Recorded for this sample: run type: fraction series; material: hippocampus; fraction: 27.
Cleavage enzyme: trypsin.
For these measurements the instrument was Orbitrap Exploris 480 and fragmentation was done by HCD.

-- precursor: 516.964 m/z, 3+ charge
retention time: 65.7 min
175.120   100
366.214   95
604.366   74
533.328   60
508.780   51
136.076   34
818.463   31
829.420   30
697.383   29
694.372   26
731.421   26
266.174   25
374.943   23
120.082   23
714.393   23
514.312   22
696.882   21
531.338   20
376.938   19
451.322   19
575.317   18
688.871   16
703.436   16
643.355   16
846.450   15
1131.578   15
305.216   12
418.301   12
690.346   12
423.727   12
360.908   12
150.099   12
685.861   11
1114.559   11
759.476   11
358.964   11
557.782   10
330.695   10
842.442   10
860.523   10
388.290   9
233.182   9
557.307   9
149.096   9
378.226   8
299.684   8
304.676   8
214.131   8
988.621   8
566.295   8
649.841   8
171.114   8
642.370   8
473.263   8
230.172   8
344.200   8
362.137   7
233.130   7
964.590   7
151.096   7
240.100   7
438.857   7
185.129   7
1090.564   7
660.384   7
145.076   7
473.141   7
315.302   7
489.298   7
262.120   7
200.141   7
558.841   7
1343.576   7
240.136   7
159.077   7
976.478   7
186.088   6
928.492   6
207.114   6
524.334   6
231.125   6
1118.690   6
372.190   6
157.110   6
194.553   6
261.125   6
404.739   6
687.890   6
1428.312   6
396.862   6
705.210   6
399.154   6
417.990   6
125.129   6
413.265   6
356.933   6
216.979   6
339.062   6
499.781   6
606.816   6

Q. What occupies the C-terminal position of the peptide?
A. Arginine, symbol R.

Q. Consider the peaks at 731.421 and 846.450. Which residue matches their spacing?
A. The interval measures 115.029 and matches aspartate (D), residue mass 115.027.

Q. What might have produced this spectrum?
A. [+304.2071]-IDAVDAETVRR [confident, 99%]

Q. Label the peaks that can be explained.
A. 157.110 -> y1-H2O, 171.114 -> internal AV, 175.120 -> y1, 266.174 -> y4 2+, 305.216 -> cleaved tag, 330.695 -> y5 2+, 366.214 -> y6 2+, 413.265 -> y3-NH3, 418.301 -> b1, 423.727 -> y7 2+, 473.263 -> y8 2+, 508.780 -> y9 2+, 514.312 -> y4-NH3, 531.338 -> y4, 533.328 -> b2, 557.782 -> y10-NH3 2+, 566.295 -> y10 2+, 604.366 -> b3, 642.370 -> y5-H2O, 643.355 -> y5-NH3, 660.384 -> y5, 687.890 -> b10 2+, 703.436 -> b4, 714.393 -> y6-NH3, 731.421 -> y6, 818.463 -> b5, 829.420 -> y7-NH3, 846.450 -> y7, 928.492 -> y8-NH3, 1114.559 -> y10-NH3, 1131.578 -> y10

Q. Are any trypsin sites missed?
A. 1 missed: after R10.

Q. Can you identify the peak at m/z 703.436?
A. That peak, m/z 703.436, is b4: the first 4 residues (IDAV), charge 1+.

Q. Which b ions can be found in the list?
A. b1, b2, b3, b4, b5 and b10.